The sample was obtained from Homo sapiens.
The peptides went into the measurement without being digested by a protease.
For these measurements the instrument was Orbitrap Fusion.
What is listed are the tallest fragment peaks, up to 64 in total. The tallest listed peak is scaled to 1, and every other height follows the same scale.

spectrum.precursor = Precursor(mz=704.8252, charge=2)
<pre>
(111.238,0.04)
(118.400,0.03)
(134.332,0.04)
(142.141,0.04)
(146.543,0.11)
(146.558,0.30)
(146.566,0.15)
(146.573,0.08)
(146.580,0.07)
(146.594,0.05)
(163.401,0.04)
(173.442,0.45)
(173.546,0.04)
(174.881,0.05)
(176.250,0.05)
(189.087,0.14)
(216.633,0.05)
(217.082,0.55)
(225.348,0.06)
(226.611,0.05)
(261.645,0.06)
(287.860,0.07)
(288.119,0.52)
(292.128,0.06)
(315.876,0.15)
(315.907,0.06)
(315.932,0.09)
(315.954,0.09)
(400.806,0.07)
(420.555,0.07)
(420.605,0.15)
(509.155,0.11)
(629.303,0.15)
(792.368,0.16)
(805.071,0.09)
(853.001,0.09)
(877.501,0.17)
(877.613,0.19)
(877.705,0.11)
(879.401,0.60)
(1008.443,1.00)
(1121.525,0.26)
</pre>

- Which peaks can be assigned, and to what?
  629.303: y4 | 792.368: y5 | 879.401: y6 | 1008.443: y7 | 1121.525: y8 | 217.082: b2 | 288.119: b3 | 189.087: a2 | 292.128: internal-YQ

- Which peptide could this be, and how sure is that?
  - SEAIESYYQRY | secure